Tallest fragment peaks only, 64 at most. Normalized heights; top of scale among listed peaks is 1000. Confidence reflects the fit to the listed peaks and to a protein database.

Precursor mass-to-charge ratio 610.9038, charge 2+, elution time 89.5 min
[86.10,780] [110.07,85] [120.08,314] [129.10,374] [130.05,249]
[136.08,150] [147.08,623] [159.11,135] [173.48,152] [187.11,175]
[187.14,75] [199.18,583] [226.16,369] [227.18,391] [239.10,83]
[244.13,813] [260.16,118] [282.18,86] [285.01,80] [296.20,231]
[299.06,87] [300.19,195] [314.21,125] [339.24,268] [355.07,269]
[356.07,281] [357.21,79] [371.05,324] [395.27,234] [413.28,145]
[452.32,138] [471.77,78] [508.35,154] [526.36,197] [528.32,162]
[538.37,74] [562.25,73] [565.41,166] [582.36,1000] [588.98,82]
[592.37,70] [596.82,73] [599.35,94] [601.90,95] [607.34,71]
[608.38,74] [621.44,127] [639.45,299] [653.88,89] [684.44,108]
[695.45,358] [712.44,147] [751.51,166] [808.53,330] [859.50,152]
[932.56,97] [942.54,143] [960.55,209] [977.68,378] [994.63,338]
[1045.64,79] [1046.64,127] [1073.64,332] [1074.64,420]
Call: LLSVLLPKLPQ
Posterior probability: 99%
PTMs: none
Chemical formula: C59H105N13O14
Intensity explained: 62%
Bonds covered: 8 of 10
Source protein: ORM1-like protein 2 (ORMDL2, Q53FV1)
Residues: 131-141
Organism: Homo sapiens
Measured neutral mass: 1219.793 Da
Fragment matches:
[86.10,780](immonium L/I) [110.07,85](n/a) [120.08,314](n/a) [129.10,374](n/a) [130.05,249](y1-NH3)
[136.08,150](n/a) [147.08,623](y1) [159.11,135](internal-SV-CO) [173.48,152](n/a) [187.11,175](internal-SV)
[187.14,75](n/a) [199.18,583](a2) [226.16,369](internal-PK) [227.18,391](b2) [239.10,83](n/a)
[244.13,813](y2) [260.16,118](n/a) [282.18,86](internal-LSV-H2O) [285.01,80](n/a) [296.20,231](b3-H2O)
[299.06,87](n/a) [300.19,195](internal-LSV) [314.21,125](b3) [339.24,268](internal-LPK) [355.07,269](n/a)
[356.07,281](n/a) [357.21,79](y3) [371.05,324](n/a) [395.27,234](b4-H2O) [413.28,145](b4)
[452.32,138](internal-LLPK) [471.77,78](n/a) [508.35,154](b5-H2O) [526.36,197](b5) [528.32,162](n/a)
[538.37,74](n/a) [562.25,73](n/a) [565.41,166](n/a) [582.36,1000](y5) [588.98,82](n/a)
[592.37,70](n/a) [596.82,73](n/a) [599.35,94](n/a) [601.90,95](prec-H2O++) [607.34,71](n/a)
[608.38,74](n/a) [621.44,127](b6-H2O) [639.45,299](b6) [653.88,89](n/a) [684.44,108](n/a)
[695.45,358](y6) [712.44,147](n/a) [751.51,166](n/a) [808.53,330](y7) [859.50,152](n/a)
[932.56,97](n/a) [942.54,143](n/a) [960.55,209](n/a) [977.68,378](b9) [994.63,338](y9)
[1045.64,79](n/a) [1046.64,127](n/a) [1073.64,332](n/a) [1074.64,420](n/a)
Probably co-isolated: RLIESLFTIQ, 2+, precursor 610.36. Ions: y2 260.16, b5 599.35, b6 712.44, b7 859.50, b8 960.55, b9 1073.64

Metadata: Material from Homo sapiens was analysed. Experimental condition: run type: fraction series; strain: SK-N-MC expressing HLA-A*02:01; material: cells; health: Ewing sarcoma; treatment: interferon gamma; dose: 100 IU/mL; time: 24 h; extract: HLA class I peptides (bb7.2 immunoprecipitation); fraction: 4. Undigested sample; no protease applied. Acquired on Orbitrap Fusion with HCD.